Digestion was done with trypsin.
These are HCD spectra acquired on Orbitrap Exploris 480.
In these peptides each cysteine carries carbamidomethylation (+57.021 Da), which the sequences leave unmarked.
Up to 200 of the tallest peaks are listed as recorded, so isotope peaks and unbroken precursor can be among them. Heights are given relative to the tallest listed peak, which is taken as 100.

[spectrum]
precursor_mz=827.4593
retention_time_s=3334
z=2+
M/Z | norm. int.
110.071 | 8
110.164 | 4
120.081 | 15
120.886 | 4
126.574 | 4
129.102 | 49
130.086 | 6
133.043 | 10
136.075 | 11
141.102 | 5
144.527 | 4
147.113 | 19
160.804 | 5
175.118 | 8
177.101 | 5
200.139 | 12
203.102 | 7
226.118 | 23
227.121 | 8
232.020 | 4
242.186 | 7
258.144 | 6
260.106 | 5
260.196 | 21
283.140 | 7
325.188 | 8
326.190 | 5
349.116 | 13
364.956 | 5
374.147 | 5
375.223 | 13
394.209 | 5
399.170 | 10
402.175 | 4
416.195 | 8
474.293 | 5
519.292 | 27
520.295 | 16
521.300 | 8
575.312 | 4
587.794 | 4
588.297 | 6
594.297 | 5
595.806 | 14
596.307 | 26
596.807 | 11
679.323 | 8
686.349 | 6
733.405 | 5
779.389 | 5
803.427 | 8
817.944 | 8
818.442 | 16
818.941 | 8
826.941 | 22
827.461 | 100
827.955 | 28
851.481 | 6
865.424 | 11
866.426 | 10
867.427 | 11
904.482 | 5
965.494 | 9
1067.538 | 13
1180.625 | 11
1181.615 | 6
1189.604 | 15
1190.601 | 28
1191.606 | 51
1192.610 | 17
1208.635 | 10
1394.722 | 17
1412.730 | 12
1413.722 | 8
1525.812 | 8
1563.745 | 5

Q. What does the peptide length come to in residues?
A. 14 amino acid residues.

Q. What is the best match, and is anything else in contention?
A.
#1 KLGFEEVTYIVDLK | 0.99

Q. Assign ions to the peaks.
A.
* 120.081 = imm. F
* 129.102 = y1-H2O+
* 130.086 = y1-NH3+
* 136.075 = imm. Y
* 147.113 = y1+
* 242.186 = b2+
* 260.196 = y2+
* 375.223 = y3+
* 474.293 = y4+
* 575.312 = b5+
* 596.307 = y10-NH3++
* 596.807 = y10-NH3++ 13C
* 686.349 = b6-H2O+
* 733.405 = y6-NH3+
* 803.427 = b7+
* 818.442 = precursor-H2O++
* 818.941 = precursor-H2O++ 13C
* 827.461 = precursor++
* 851.481 = y7+
* 904.482 = b8+
* 1067.538 = b9+
* 1180.625 = b10+
* 1191.606 = y10-NH3+
* 1192.610 = y10-NH3+ 13C
* 1208.635 = y10+
* 1394.722 = b12+
* 1412.730 = y12+
* 1413.722 = y12+ 13C
* 1525.812 = y13+

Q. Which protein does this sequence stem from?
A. BnaA09g15760D protein (BnaA09g15760D, A0A078IQZ6, Brassica napus), residues 43 to 56.

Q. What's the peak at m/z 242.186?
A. m/z 242.186 is identified as b2+, representing the first 2 residues (KL), charge 1+.

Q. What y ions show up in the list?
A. y1, y2, y3, y4, y7, y10, y12 and y13.